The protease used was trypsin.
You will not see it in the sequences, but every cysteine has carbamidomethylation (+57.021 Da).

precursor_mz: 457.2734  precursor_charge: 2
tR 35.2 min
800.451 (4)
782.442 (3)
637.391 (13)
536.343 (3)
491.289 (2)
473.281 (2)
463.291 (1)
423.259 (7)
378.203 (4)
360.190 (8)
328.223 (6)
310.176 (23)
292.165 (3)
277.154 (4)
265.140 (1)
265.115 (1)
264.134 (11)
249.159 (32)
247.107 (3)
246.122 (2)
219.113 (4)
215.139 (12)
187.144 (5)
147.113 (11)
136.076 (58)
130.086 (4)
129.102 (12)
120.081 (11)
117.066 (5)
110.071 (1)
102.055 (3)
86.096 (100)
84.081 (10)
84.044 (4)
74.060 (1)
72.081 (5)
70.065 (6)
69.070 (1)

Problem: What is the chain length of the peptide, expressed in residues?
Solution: 7 residues in total.

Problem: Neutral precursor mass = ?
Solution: Result 912.532 Da; calc: (m/z − 1.00728) × 2.

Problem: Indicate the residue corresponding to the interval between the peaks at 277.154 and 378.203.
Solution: The separation is 101.049, consistent with threonine (T) at residue mass 101.048.

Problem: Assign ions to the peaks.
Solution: 147.11 y1, 310.18 y2, 423.26 y3, 536.34 y4, 637.39 y5, 800.45 y6, 277.15 b2, 378.20 b3, 491.29 b4, 129.10 y1-H2O, 130.09 y1-NH3, 292.17 y2-H2O, 782.44 y6-H2O, 360.19 b3-H2O, 249.16 a2, 463.29 a4, 187.14 int. TL-CO, 215.14 int. TL, 247.11 int. YT-H2O, 265.12 int. YT, 328.22 int. TLI, 74.06 imm(T), 84.08 imm(K-NH3), 86.10 imm(L/I), 136.08 imm(Y)

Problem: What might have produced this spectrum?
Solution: LYTLIYK
Estimated confidence: very strong, 99%
Not ruled out: none

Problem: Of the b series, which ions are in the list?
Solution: b2, b3 and b4.